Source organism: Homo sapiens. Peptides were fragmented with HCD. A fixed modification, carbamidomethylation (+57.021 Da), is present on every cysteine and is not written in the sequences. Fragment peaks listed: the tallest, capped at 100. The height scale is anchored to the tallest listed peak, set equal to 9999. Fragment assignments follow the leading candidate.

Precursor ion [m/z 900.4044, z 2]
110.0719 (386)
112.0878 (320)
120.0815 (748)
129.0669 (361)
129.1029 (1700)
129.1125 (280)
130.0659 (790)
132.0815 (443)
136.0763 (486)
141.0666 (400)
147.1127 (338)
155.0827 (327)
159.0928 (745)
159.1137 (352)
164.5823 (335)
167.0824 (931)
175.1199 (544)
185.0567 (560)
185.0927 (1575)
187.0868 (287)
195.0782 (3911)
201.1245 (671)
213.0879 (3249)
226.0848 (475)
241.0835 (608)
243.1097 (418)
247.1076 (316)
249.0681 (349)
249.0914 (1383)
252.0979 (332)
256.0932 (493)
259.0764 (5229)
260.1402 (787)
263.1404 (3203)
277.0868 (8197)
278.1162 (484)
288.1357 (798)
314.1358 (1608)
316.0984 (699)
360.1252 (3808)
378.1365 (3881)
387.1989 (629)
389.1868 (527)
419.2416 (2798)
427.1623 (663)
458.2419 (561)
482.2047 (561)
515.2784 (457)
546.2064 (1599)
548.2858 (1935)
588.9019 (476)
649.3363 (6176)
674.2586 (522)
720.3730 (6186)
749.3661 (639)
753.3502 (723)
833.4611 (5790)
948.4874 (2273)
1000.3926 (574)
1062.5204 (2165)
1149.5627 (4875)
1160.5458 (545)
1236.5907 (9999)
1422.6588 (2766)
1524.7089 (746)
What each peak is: y2 +PF (263.1404), y3 +R (419.2416), y4 +E (548.2858), y5 +T (649.3363), y6 +A (720.3730), y7 +L (833.4611), y8 +D (948.4874), y9 +N (1062.5204), y10 +S (1149.5627), y11 +S (1236.5907), y12 +W (1422.6588), b2 +M(ox)E (277.0868), b3 +T (378.1365), y13-H2O^2 (753.3502), b2-CH4SO (213.0879), b2-H2O (259.0764), b3-CH4SO (314.1358), b3-H2O (360.1252), b4-H2O (546.2064), a2 (249.0914), TW-CO internal (260.1402), TW internal (288.1357), TER internal (387.1989), ATER internal (458.2419), imm(R-NH3) (112.0878), imm(F) (120.0815), imm(R) (129.1125), imm(W) (159.0928)
Best candidate: M(ox)ETWSSNDLATERPF
ID confidence: very strong, 99%
Close rivals: none found
Mods: oxidation on M1
Precursor mass error: +6.1 ppm
Intensity explained: 77%
Bonds covered: 12 of 14
Source protein: Aminopeptidase O (AOPEP, Q8N6M6)
Organism: Homo sapiens
Measured neutral mass: 1798.794 Da
Stretches of unproven order: M1-E2, P14-F15